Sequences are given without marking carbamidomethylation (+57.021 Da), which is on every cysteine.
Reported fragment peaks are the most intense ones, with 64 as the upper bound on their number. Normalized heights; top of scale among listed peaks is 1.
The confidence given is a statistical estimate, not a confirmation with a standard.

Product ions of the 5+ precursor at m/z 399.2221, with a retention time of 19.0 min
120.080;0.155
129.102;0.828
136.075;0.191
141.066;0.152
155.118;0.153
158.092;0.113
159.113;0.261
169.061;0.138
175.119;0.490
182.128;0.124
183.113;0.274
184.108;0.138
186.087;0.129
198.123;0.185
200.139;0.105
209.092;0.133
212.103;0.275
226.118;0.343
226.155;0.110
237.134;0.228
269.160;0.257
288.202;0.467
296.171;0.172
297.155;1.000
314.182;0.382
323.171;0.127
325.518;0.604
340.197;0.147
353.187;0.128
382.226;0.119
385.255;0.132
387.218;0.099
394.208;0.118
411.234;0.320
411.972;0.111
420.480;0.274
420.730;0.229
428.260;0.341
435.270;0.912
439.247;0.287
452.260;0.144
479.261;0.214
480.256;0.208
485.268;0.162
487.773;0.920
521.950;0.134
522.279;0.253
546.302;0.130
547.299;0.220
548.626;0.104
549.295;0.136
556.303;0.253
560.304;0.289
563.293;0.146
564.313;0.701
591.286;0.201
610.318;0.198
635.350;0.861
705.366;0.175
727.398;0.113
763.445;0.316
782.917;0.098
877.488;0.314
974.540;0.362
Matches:
1. KANPQDKVHPNKAEFIR [99%]
Mods: none | Precursor mass error: +2.0 ppm | Share of listed intensity explained: 72% | Taxon: Homo sapiens | Precursor neutral mass: 1991.074 Da | Order not fixed by the main ion series: K1-A2, D6-V8
Ion assignments: y1 175.119, y2 288.202, y3 435.270, y4 564.313, y5 635.350, y6 763.445, y6^2 382.226, y7 877.488, y7^2 439.247, y8 974.540, y8^2 487.773, y8^3 325.518, y9^2 556.303, y12^2 727.398, y12^3 485.268, y14^3 560.304, b2 200.139, b3 314.182, b4 411.234, y1-NH3 158.092, y4-H2O 546.302, y8-NH3^2 479.261, y9-H2O^2 547.299, y13-NH3^2 782.917, b2-H2O 182.128, b2-NH3 183.113, b3-H2O 296.171, b3-NH3 297.155, b4-NH3 394.208, b10-H2O^2 549.295, internal NP-CO 184.108, internal AN 186.087, internal PQ-CO 198.123, internal NP 212.103, internal PQ 226.118, internal VH 237.134, internal PNK 340.197, internal DKVH 480.256, internal PQDKVH 705.366, Imm-F 120.080

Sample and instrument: The sample was prepared from Homo sapiens. Conditions of this sample: clinical group: histologically normal; time: fetal; material: testis; extract: basic reversed-phase peptide fractionation; method: basic reversed-phase fractionation, LTQ Orbitrap Elite; fraction: 25. Enzyme: trypsin. The method of fragmentation was HCD.